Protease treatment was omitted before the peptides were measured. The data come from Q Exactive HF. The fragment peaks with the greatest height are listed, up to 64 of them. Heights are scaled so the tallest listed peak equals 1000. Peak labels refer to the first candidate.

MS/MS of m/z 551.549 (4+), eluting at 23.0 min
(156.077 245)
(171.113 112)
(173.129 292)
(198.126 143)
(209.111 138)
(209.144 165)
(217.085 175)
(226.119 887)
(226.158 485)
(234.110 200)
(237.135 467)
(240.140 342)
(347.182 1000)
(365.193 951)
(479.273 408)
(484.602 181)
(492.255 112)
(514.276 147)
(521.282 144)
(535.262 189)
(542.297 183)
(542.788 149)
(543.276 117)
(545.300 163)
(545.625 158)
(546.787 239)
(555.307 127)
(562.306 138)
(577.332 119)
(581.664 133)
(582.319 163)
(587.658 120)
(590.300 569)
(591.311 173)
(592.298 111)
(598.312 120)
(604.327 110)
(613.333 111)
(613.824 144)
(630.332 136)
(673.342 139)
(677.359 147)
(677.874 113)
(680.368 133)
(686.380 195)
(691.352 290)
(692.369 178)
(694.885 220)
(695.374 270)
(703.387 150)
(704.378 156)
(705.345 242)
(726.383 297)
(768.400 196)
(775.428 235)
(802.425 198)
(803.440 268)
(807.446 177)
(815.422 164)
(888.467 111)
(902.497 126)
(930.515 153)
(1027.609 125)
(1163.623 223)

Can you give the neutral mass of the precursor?
The m/z less the proton mass (1.00728), all multiplied by 4, is 2202.167 Da.

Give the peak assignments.
| m/z | ion |
|---|---|
| 234.110 | y2 |
| 1163.623 | y10 |
| 582.319 | y10++ |
| 694.885 | y12++ |
| 807.446 | y14++ |
| 237.135 | b2 |
| 365.193 | b3 |
| 590.300 | b5 |
| 815.422 | b7 |
| 803.440 | b14++ |
| 581.664 | b15+++ |
| 686.380 | b18+++ |
| 217.085 | y2-NH3 |
| 347.182 | b3-H2O |
| 209.144 | a2 |
| 703.387 | internal PQVQLH |

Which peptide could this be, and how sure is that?
1) HVQPQPQPKPQVQLHVQSQ (very high, 99%)

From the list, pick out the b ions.
b2, b3, b5, b7, b14, b15 and b18.

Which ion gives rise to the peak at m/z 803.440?
m/z 803.440 represents b14++, namely the first 14 residues (HVQPQPQPKPQVQL), charge 2+.

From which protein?
Zyxin (ZYX, Q15942), residues 223 to 241.